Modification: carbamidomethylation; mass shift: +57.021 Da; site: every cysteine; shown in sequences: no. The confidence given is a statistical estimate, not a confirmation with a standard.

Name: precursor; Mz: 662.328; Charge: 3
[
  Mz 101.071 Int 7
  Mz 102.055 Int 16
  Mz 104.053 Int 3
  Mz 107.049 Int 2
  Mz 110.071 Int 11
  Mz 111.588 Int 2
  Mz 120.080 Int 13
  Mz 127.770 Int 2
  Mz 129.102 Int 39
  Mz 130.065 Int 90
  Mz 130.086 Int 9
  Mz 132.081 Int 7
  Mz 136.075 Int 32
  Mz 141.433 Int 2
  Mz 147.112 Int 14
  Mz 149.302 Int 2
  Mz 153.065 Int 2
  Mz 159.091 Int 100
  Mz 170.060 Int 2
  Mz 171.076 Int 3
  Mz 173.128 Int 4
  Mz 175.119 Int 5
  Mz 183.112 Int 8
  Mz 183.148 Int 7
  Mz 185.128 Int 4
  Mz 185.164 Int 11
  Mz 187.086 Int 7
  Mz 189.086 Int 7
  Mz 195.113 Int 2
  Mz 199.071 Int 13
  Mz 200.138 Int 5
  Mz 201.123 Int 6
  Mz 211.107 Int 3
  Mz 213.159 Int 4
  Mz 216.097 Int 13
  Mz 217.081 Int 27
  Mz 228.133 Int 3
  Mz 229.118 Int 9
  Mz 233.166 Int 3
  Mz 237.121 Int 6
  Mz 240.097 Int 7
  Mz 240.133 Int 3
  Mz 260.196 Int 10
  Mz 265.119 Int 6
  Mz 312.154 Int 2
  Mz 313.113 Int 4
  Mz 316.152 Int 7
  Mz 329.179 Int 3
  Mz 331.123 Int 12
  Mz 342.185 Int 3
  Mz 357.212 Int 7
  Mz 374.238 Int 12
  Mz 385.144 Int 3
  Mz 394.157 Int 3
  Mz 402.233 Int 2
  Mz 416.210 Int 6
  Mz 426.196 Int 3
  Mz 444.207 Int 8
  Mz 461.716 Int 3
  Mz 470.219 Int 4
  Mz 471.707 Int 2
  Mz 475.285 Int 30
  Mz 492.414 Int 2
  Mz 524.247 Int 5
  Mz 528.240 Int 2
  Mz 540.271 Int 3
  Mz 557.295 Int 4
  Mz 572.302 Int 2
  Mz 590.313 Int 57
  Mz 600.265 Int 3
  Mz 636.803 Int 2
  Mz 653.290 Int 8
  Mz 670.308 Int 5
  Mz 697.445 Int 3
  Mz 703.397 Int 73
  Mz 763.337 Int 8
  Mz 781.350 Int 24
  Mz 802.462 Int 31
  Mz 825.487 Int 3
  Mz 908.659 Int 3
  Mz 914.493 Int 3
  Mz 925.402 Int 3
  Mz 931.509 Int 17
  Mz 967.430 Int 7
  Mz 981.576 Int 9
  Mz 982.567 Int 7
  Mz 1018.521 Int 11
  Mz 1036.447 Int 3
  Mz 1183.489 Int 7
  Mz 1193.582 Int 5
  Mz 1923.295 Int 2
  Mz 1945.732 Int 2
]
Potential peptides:
#1 KMTYEQWSEVIDTNLK: very strong
Matched intensity: 70%
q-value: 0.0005
Neutral mass: 1983.962 Da
Residues whose order the peaks leave open: K1-Y4
Ions assigned: 147.11 = y1, 260.20 = y2, 374.24 = y3, 475.29 = y4, 590.31 = y5, 703.40 = y6, 802.46 = y7, 931.51 = y8, 524.25 = b4, 653.29 = b5, 781.35 = b6, 967.43 = b7, 1183.49 = b9, 129.10 = y1-H2O, 130.09 = y1-NH3, 357.21 = y3-NH3, 572.30 = y5-H2O, 763.34 = b6-H2O, 1036.45 = b8-H2O, 185.16 = internal VI-CO, 189.09 = internal SE-CO, 199.07 = internal SE-H2O, 200.14 = internal NL-CO, 201.12 = internal EV-CO, 211.11 = internal EV-H2O, 213.16 = internal VI, 216.10 = internal TN, 217.08 = internal SE, 228.13 = internal NL, 229.12 = internal EV, 237.12 = internal TY-CO, 265.12 = internal TY, 313.11 = internal DTN-H2O, 316.15 = internal SEV, 329.18 = internal TNL, 331.12 = internal DTN, 394.16 = internal TYE, 444.21 = internal IDTN, 101.07 = imm Q, 102.06 = imm E, 104.05 = imm M, 136.08 = imm Y, 159.09 = imm W

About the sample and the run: The digesting enzyme was trypsin. The instrument used was Q Exactive. The software merged each recognised isotope cluster into one peak at charge 1.